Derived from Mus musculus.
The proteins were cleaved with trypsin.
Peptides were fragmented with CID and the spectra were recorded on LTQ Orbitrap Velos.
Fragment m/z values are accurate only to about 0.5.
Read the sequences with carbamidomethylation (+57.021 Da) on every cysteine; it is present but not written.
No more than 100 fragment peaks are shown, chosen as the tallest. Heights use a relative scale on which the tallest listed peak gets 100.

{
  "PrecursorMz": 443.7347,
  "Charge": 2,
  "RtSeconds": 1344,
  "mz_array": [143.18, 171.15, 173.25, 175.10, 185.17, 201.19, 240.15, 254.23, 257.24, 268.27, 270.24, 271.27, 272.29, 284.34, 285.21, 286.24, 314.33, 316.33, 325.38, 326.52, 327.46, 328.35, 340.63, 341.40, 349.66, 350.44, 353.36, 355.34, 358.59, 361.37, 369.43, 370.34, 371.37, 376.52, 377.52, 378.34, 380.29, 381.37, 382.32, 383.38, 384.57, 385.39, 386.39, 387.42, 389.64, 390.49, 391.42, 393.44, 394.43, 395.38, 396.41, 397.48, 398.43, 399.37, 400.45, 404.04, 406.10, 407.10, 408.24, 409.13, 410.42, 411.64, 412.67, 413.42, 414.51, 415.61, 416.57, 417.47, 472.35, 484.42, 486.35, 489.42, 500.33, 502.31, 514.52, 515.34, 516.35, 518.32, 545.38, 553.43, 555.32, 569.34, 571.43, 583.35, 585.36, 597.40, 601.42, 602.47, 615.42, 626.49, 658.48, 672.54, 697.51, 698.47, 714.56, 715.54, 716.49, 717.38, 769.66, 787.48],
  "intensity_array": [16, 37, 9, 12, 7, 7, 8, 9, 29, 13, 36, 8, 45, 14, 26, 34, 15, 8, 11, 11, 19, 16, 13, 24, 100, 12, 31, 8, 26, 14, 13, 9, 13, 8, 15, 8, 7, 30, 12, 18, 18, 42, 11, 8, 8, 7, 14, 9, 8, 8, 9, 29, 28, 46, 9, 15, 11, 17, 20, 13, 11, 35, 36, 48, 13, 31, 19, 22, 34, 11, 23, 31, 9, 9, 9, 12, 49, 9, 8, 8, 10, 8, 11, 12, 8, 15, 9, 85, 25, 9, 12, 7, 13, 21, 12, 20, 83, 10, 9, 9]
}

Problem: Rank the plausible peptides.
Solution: ATLEAESR(+10) (prob. 90%)

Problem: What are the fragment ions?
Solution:
mz,ion
173.25,b2
185.17,y1
254.23,y2-H2O
268.27,b3-H2O
272.29,y2
286.24,b3
472.35,y4
486.35,b5
583.35,y5-H2O
597.40,b6-H2O
601.42,y5
615.42,b6
714.56,y6

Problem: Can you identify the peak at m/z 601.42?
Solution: At m/z 601.42 the ion is y5, which denotes the last 5 residues (EAESR), charge 1+.

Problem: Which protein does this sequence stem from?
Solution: Desmoplakin (Dsp, E9Q557), residues 1853 to 1860.

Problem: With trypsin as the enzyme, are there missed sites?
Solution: It has none.

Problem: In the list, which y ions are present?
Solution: y1, y2, y4, y5 and y6.